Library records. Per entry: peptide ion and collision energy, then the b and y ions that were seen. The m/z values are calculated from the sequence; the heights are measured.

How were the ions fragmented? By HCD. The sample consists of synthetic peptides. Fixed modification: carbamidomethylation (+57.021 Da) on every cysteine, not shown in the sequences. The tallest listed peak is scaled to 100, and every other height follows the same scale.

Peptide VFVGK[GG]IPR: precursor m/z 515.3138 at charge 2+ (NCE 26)
mz[175.119]=15 (y1+)
mz[247.144]=63 (b2+)
mz[272.172]=16 (y2+)
mz[314.200]=2 (y4++)
mz[342.711]=3 (y5++)
mz[346.213]=6 (b3+)
mz[385.256]=9 (y3+)
mz[392.245]=32 (y6++)
mz[403.234]=1 (b4+)
mz[465.780]=18 (y7++)
mz[627.394]=8 (y4+)
mz[645.372]=3 (b5+)
mz[684.415]=77 (y5+)
mz[758.456]=5 (b6+)
mz[783.484]=100 (y6+)
mz[930.552]=10 (y7+)

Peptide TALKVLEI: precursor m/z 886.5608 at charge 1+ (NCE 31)
mz[173.092]=22 (b2+)
mz[261.145]=2 (y2+)
mz[286.176]=29 (b3+)
mz[374.229]=4 (y3+)
mz[414.271]=37 (b4+)
mz[513.340]=100 (b5+)
mz[601.392]=19 (y5+)
mz[626.424]=49 (b6+)
mz[714.476]=7 (y6+)
mz[755.466]=32 (b7+)

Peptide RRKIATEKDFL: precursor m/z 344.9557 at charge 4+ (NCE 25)
mz[132.102]=19 (y1+)
mz[221.156]=2 (b3++)
mz[242.829]=3 (b6+++)
mz[277.698]=1 (b4++)
mz[279.170]=1 (y2+)
mz[313.216]=6 (b5++)
mz[328.542]=2 (b8+++)
mz[355.538]=2 (y9+++)
mz[363.740]=5 (b6++)
mz[366.884]=30 (b9+++)
mz[407.571]=2 (y10+++)
mz[415.907]=100 (b10+++)
mz[428.262]=17 (b7++)
mz[492.309]=30 (b8++)
mz[522.292]=9 (y4+)
mz[532.803]=2 (y9++)
mz[549.823]=67 (b9++)
mz[651.335]=5 (y5+)

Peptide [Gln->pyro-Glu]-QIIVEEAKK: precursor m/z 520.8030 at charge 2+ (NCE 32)
mz[147.113]=65 (y1+)
mz[225.123]=10 (b2+)
mz[275.208]=25 (y2+)
mz[338.207]=44 (b3+)
mz[346.245]=15 (y3+)
mz[352.203]=27 (y6++)
mz[408.745]=34 (y7++)
mz[437.276]=12 (b4+)
mz[475.287]=24 (y4+)
mz[566.318]=6 (b5+)
mz[604.330]=100 (y5+)
mz[703.398]=89 (y6+)
mz[816.483]=17 (y7+)

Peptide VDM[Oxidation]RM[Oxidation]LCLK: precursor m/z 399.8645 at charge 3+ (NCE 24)
mz[147.113]=4 (y1+)
mz[215.103]=4 (b2+)
mz[260.197]=2 (y2+)
mz[418.728]=2 (y6++)
mz[420.228]=3 (y3+)
mz[492.245]=30 (y7++)
mz[533.312]=2 (y4+)
mz[549.759]=100 (y8++)